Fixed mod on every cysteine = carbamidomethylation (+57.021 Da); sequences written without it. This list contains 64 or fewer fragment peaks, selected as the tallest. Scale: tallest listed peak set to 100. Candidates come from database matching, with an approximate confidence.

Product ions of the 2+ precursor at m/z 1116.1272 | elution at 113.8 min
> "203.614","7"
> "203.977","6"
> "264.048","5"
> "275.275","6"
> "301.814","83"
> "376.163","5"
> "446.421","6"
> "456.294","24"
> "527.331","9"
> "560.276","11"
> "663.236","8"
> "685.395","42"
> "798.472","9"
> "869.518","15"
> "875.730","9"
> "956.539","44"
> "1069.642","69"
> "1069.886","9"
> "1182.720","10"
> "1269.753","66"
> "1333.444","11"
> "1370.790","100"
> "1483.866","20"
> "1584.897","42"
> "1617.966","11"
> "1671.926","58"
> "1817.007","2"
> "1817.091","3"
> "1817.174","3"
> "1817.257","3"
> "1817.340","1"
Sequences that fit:
#1 ALNNFSTLTSIISALGTAPIAR [0.99]
Modified residues: none
Chemical formula: C99H167N27O31
Calculated mass: 2230.2321 Da
Precursor mass error: +3.5 ppm
Explained intensity: 60%
Backbone bonds with an ion: 12 of 21
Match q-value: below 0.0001
Precursor neutral mass: 2230.240 Da
Order not fixed by the main ion series: A1-F5, S6-T7, G16-T17, P19-R22
Annotation: y4 (456.294), y5 +A (527.331), y7 +GT (685.395), y8 +L (798.472), y9 +A (869.518), y10 +S (956.539), y11 +I (1069.642), y12 +I (1182.720), y13 +S (1269.753), y14 +T (1370.790), y15 +L (1483.866), b5 (560.276)

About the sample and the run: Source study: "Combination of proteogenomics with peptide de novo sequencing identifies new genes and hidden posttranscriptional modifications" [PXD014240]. The sample originates from Sordaria macrospora. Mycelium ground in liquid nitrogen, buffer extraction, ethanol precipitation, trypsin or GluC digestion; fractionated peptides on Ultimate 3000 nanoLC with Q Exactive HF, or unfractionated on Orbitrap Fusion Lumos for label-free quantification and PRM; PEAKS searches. Recorded for this sample: strain: R19027 (wild type); genotype: wild type; genome: PRJNA391581; material: mycelium; time: 7 days; medium: BMM liquid medium; method: trypsin digestion, pH 8. Proteins were proteolysed with trypsin.